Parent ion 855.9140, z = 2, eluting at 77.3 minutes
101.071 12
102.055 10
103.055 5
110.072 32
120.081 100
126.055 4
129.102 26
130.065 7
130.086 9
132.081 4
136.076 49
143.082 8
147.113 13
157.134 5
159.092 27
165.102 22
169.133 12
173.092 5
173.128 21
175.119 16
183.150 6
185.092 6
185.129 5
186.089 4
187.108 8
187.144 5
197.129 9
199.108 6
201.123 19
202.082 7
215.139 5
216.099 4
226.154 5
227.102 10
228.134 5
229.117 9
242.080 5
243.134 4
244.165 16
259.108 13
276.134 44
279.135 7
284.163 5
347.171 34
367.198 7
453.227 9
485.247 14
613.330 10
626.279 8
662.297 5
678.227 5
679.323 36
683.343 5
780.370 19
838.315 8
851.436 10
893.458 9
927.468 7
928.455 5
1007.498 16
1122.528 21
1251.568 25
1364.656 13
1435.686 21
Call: FQALEDNLTPEMFR
Estimated probability: 99%
Elemental formula: C76H115N19O24S | Precursor mass error: +3.0 ppm | Bond coverage: 10 of 13 | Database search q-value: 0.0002 | Protein match: Dosage compensation regulator mle (mle, P24785) | Protein positions: 786-799 | Observed mass: 1709.813 Da
Interpreted peaks: y1 (175.119); y3 (453.227); y5 (679.323); y6 (780.370); y7 (893.458); y8 (1007.498); y9 (1122.528); y10 (1251.568); y11 (1364.656); y12 (1435.686); b2 (276.134); b3 (347.171); y5-NH3 (662.297); b2-NH3 (259.108); int(AL-CO) (157.134); int(AL) (185.129); int(LT-CO) (187.144); int(LT-H2O) (197.129); int(TP) (199.108); int(LT) (215.139); int(PE) (227.102); int(NL) (228.134); int(LE) (243.134); imm. Q (101.071); imm. E (102.055); imm. F (120.081)

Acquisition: This one is from Drosophila melanogaster. Protein digestion was performed with trypsin. The measurements used Q Exactive as the mass spectrometer and HCD for fragmentation.